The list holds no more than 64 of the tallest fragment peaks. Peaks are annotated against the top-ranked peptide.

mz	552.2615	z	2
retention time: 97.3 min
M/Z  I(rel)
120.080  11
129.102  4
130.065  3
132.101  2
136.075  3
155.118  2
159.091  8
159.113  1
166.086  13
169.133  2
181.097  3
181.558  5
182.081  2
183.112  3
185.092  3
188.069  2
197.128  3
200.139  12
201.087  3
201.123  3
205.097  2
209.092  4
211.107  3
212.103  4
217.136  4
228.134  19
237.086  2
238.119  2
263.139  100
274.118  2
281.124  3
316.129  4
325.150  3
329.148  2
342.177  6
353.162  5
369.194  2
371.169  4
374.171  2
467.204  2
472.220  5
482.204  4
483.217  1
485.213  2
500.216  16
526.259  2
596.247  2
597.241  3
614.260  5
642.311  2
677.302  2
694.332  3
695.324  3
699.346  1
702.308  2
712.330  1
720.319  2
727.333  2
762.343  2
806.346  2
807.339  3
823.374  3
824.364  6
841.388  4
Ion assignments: 166.086 -> y1 +F | 263.139 -> y2 +P | 762.343 -> y6 | 228.134 -> b2 +NL | 342.177 -> b3 +N | 526.259 -> b5 +PS | 841.388 -> b7 +WE | 374.171 -> y3-H2O | 211.107 -> b2-NH3 | 325.150 -> b3-NH3 | 694.332 -> b6-H2O | 823.374 -> b7-H2O | 824.364 -> b7-NH3 | 200.139 -> a2 | 185.092 -> internal PS | 212.103 -> internal NP | 274.118 -> internal SW | 316.129 -> internal WE | 353.162 -> internal PSW-H2O | 371.169 -> internal PSW | 485.213 -> internal NPSW | 500.216 -> internal PSWE | 120.080 -> imm F | 159.091 -> imm W
Hits:
* NLNPSWEPF, probability 99%
Error: +0.1 ppm | Explained intensity: 70% | Bond coverage: 5 of 8 | Protein match: Copine-6 (CPNE6, O95741) | Specificity: one end was not made by the enzyme

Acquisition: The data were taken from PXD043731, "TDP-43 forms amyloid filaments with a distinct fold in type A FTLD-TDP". The sample derives from Homo sapiens. Peptides were generated by digestion with chymotrypsin. Measured on Orbitrap Eclipse (HCD).